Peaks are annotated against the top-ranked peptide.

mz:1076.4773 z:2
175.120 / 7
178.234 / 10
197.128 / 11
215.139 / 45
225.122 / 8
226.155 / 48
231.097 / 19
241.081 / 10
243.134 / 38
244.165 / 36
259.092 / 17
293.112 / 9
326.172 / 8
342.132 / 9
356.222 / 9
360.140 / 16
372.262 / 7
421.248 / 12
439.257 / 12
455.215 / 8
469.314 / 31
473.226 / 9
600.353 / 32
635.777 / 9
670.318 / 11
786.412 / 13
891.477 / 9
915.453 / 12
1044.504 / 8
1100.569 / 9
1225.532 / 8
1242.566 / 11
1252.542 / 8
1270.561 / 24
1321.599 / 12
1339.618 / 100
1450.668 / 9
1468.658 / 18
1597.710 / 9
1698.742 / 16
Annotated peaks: 244.165 (y2) | 372.262 (y3) | 469.314 (y4) | 600.353 (y5) | 786.412 (y7) | 915.453 (y8) | 1044.504 (y9) | 243.134 (b2) | 356.222 (b3) | 226.155 (y2-18) | 1242.566 (y11-98) | 1339.618 (y12-98) | 670.318 (y12-98^2) | 1468.658 (y13-98) | 1597.710 (y14-98) | 1698.742 (y15-98) | 225.122 (b2-18) | 439.257 (b4-18) | 215.139 (a2) | 231.097 (internal TE) | 241.081 (internal EE-18) | 259.092 (internal EE) | 342.132 (internal TEE-18) | 360.140 (internal TEE) | 473.226 (internal ITEE)
Peptide call: EIITEEPS[+79.9663]EEEADMPKPK
Confidence: 99%
Molecular formula: C88H143N20O38PS | Calculated mass: 2150.9330 Da | Share of listed intensity explained: 78% | Organism: Mus musculus | Observed mass: 2150.940 Da | Stretches of unproven order: E1-I2, T4-E9, A12-D13, P17-K18

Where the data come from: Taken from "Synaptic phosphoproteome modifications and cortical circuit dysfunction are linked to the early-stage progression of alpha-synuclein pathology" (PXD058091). The sample material stems from Mus musculus. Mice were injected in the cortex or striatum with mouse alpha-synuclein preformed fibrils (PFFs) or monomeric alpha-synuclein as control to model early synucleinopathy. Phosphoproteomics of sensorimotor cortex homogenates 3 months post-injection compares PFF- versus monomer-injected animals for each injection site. The sample: strain: C57; material: sensorimotor cortex homogenate; treatment: alpha-synuclein preformed fibrils; time: 3 months post-injection; extract: phosphopeptide enrichment (PolyMAC). Digested with trypsin. The measurements used Orbitrap Fusion Lumos as the mass spectrometer and HCD for fragmentation.